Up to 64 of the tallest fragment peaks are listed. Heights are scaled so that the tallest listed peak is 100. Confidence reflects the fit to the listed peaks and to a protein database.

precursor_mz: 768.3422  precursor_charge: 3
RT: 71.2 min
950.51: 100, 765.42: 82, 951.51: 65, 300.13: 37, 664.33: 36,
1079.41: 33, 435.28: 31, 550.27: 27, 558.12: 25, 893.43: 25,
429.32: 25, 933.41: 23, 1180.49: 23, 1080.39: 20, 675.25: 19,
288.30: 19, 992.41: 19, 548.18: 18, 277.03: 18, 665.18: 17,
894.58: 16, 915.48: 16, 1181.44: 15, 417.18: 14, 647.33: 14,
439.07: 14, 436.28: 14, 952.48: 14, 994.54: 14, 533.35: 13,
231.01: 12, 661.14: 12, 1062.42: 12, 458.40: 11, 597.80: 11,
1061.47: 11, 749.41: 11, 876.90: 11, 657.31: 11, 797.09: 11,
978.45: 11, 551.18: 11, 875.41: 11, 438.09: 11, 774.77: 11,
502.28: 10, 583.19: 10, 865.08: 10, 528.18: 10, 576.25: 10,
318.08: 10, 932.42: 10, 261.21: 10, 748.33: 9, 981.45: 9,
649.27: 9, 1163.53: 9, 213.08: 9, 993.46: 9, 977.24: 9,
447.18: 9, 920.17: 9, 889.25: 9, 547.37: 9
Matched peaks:
mz,ion
288.30,y2 +LR
435.28,y3 +F
550.27,y4 +D
664.33,y5 +N
765.42,y6 +T
893.43,y7 +Q
950.51,y8 +G
1079.41,y9 +E
1180.49,y10 +T
300.13,b3 +EGL
447.18,b4 +F
576.25,b5 +E
675.25,b6 +V
992.41,b9 +DSD
875.41,y7-H2O
932.42,y8-H2O
933.41,y8-NH3
1061.47,y9-H2O
1062.42,y9-NH3
1163.53,y10-NH3
657.31,b6-H2O
748.33,y6-NH3 or y13-H2O++
551.18,y4 isotope
665.18,y5 isotope
894.58,y7 isotope
951.51,y8 isotope
993.46,b9 isotope
1080.39,y9 isotope
1181.44,y10 isotope
Ranked matches: {"EGLFEVDSDMTEGQTNDFLR": 0.99}
Modifications: none
Molecular formula: C97H147N25O38S
Calculated monoisotopic mass: 2302.0060 Da
Precursor mass error: -0.5 ppm
Bond coverage: 14 of 19
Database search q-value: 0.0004
Order taken from the database: E1-L3, D7-D9, L19-R20

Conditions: Source organism: Arabidopsis thaliana. Sample details: genotype: DCS6 overexpression (YFP tag); treatment: immunoprecipitation bait DCS6 (YFP tag). Protein cleavage by trypsin. Instrument and fragmentation method: Orbitrap Fusion, HCD. Fragment m/z values are accurate only to about 0.5.